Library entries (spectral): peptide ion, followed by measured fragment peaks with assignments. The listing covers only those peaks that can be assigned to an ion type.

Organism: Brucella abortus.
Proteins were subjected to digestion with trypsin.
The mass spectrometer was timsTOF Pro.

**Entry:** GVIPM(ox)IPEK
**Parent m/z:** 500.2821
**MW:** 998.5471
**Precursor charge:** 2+
MZ,abundance,annotation
340.187,18,internal IPE
358.183,18,internal IPM(ox)
365.695,42,y6^2
373.210,31,y3
486.288,24,y4
633.331,13,y5
666.384,30,y6-CH4SO
730.385,100,y6
843.466,54,y7
$$$$
How sure: 99%

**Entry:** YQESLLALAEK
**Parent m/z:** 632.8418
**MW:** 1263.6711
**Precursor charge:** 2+
MZ,abundance,annotation
421.166,41,b3
460.281,100,y4
514.292,70,y5-NH3
531.312,51,y5
603.289,62,b5-H2O
623.846,85,parent-H2O^2
757.486,33,y7
973.571,87,y9
$$$$
How sure: 99%

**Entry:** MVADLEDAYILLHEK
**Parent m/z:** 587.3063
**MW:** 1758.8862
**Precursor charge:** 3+
MZ,abundance,annotation
316.115,57,internal EDA
413.217,100,y3
615.831,47,y10^2
639.387,57,y5
672.355,64,y11^2
734.473,68,y6-H2O
752.460,40,y6
915.523,84,y7
986.572,45,y8
$$$$
How sure: 99%